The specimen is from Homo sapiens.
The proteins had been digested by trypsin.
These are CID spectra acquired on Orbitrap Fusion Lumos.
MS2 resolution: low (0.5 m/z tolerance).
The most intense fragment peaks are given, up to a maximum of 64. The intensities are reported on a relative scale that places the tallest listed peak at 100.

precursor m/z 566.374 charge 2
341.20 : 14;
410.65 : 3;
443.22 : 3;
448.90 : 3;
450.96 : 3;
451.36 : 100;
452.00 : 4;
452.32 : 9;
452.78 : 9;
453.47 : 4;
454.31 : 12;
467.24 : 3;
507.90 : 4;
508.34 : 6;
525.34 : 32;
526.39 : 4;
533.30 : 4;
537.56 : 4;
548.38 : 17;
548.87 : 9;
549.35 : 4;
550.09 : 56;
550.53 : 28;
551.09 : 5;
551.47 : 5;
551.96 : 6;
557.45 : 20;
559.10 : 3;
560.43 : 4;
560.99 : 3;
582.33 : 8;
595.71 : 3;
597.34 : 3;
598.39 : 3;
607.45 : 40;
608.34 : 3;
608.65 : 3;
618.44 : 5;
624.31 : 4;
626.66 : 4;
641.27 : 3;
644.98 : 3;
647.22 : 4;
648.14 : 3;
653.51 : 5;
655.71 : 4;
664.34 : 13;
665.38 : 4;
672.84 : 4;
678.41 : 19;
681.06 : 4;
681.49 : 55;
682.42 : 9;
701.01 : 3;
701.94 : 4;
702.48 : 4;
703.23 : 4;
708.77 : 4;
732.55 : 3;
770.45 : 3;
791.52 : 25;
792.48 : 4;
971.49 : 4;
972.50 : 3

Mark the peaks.
y1 +K[+304.2071] (451.36); y2 +V (550.53); y3 +G (607.45); y4 +A (678.41); y5 +L (791.52); y6^2 +I (452.78); b3 +NLI (341.20); b4 +L (454.31); b5 +A (525.34); b6 +G (582.33); b7 +V (681.49); b5-NH3 (508.34); b7-NH3 (664.34); precursor-H2O^2 (557.45); b5 13C (526.39); y3 13C (608.34); b7-NH3 13C (665.38); b7 13C (682.42); y5 13C (792.48)

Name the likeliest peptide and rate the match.
NLILAGVK[+304.2071] - 99%

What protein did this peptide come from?
SUMO-activating enzyme subunit 1 (SAE1, Q9UBE0), residues 54 to 61.